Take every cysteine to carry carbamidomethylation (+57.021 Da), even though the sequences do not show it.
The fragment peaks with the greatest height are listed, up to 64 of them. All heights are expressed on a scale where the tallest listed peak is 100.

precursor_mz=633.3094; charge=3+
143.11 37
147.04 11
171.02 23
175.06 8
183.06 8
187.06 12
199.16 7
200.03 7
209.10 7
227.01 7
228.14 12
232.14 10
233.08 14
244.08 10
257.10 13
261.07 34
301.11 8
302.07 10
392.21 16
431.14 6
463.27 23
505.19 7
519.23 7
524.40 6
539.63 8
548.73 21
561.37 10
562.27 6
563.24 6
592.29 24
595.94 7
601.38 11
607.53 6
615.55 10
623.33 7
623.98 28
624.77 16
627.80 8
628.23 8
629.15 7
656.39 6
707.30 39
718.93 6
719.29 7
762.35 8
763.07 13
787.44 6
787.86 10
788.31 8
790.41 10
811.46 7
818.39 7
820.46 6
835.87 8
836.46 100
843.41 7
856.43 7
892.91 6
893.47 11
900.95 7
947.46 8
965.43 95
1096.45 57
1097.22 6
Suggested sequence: LNFSHGTHE(+14.02)YHAETIK (0.35)
Identified fragments:
b2+	228.14
y1+	147.04
y5+	561.37
a6+	628.23
y14++	835.87
y13++	762.35
a2+	200.03
b9++	519.23
y7-H2O+	843.41
b6+	656.39
y15++	892.91
y12++	718.93

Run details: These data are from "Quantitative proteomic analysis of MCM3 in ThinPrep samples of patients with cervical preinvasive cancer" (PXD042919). The analysed material came from Homo sapiens. The sample: material: cervical cytology cells (ThinPrep liquid-based sample); method: Orbitrap Fusion, DDA. Digestion protease: trypsin. Low-resolution MS/MS; allow 0.5 m/z on fragment masses.